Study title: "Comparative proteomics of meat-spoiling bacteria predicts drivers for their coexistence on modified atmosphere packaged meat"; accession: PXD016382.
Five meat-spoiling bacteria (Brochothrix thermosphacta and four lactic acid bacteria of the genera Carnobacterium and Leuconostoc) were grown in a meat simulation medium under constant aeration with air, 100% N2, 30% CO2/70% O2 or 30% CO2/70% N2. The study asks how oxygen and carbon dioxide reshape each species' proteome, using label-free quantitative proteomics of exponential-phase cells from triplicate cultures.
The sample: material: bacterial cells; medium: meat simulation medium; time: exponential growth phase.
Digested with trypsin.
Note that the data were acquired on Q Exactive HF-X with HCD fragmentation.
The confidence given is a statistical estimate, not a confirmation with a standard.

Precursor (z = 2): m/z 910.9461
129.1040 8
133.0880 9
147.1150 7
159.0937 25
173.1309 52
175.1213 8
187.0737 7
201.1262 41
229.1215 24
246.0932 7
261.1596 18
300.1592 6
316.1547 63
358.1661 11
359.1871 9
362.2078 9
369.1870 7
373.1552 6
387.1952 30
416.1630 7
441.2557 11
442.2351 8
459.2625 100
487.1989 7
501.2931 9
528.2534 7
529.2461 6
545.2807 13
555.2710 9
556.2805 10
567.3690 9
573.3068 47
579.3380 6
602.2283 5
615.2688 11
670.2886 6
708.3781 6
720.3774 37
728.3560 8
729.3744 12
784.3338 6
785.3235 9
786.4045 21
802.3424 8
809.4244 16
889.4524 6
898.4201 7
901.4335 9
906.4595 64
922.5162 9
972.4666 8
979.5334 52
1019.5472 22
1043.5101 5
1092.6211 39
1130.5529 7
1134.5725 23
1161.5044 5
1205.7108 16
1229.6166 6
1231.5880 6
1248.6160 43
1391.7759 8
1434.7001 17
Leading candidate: SLDAWNDIWFNPTNK, 99%
Precursor error: +13.6 ppm
Explained intensity: 67%
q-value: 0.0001
Species: Carnobacterium divergens
Order taken from the database: S1-L2
Matched peaks: [(459.26, "y4"), (906.46, "y7"), (316.15, "b3"), (173.13, "a2"), (573.31, "y5"), (1248.62, "y10"), (201.13, "b2"), (720.38, "y6"), (387.20, "b4"), (159.09, "imm(W)"), (229.12, "int(LD)"), (1134.57, "y9"), (1019.55, "y8"), (261.16, "y2"), (1434.70, "y11"), (441.26, "y4-H2O"), (556.28, "y5-NH3"), (362.21, "y3"), (785.32, "b7-NH3"), (129.10, "y1-H2O"), (802.34, "b7"), (442.24, "y4-NH3"), (487.20, "int(DAWN)"), (147.12, "y1"), (416.16, "int(WND)"), (187.07, "int(DA)"), (373.16, "int(DAW)"), (529.25, "int(WNDI)"), (784.33, "b7-H2O"), (1231.59, "y10-NH3"), (300.16, "int(LDA)"), (670.29, "b6-NH3")]